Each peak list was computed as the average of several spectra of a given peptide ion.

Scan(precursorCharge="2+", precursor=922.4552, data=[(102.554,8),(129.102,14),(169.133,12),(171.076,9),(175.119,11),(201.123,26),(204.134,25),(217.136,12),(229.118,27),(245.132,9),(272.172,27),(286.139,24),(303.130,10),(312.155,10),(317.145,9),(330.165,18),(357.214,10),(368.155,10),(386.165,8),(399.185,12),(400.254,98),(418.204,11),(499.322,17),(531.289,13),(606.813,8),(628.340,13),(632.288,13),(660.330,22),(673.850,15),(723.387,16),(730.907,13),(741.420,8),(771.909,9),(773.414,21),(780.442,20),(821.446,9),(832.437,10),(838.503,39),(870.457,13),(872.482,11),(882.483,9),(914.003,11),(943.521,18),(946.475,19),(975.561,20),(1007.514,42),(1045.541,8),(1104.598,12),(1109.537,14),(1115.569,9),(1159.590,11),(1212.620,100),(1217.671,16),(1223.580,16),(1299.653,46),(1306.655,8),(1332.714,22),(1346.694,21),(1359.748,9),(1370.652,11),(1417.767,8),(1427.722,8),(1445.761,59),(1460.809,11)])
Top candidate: DITSQSPGDAVIELNER
Conf.: 99%
Bond coverage: 13 of 16
Residues the ladder does not order: D1-I2, G8-D9, N15-E16
Fragment annotation:
y11 1212.620
y12 1299.653
b2 229.118
a2 201.123
internal DAV 286.139
y5 660.330
y6 773.414
b3 330.165
y8 943.521
b6 632.288
y4 531.289
b4-H2O 399.185
y3 418.204
y1 175.119
y7 872.482
internal SQS 303.130
b3-H2O 312.155
y10 1115.569
internal TSQ 317.145
y13 1427.722
y11²⁺ 606.813

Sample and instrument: The sample under study is from Escherichia coli. Precursors were fragmented using HCD.